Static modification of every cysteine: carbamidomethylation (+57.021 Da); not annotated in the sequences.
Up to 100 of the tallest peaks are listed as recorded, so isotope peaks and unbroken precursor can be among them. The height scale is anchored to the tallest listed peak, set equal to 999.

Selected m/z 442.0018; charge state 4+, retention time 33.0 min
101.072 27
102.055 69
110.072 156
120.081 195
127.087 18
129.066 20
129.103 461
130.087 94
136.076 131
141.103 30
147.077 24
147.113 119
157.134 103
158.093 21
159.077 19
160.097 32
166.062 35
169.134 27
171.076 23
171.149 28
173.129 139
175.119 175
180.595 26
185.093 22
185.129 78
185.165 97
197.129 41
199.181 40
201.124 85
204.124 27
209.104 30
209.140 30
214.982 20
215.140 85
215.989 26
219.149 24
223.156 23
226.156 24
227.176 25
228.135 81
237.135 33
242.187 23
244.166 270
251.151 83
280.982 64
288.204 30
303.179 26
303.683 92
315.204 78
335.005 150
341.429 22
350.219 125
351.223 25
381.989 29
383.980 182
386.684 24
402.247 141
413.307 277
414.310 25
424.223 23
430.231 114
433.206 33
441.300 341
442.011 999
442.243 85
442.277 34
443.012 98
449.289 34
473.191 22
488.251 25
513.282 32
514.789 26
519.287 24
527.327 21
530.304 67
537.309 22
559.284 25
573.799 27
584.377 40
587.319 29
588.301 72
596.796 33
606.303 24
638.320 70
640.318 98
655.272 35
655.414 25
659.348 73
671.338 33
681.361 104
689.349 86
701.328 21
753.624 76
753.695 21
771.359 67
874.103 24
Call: VIHVESGKILTGTDAPK, probability 0.99
PTMs: none
Molecular formula: C78H133N21O25
Precursor mass error: -0.0 ppm
Intensity explained: 25%
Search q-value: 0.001
Observed mass: 1763.978 Da
Interpreted peaks: [(147.113, "y1"), (244.166, "y2"), (315.204, "y3"), (430.231, "y4"), (588.301, "y6"), (689.349, "y7"), (350.219, "b3"), (449.289, "b4"), (129.103, "y1-H2O"), (130.087, "y1-NH3"), (226.156, "y2-H2O"), (671.338, "y7-H2O"), (185.165, "a2"), (102.055, "imm(E)"), (110.072, "imm(H)"), (351.223, "b3 iso1")]

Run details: Sample details: material: SDS-PAGE gel band of immunoprecipitate; treatment: immunoprecipitation with monoclonal antibody; extract: antibody pull-down, in-gel digest. Proteins were cut into peptides with trypsin. Which fragmentation method? HCD.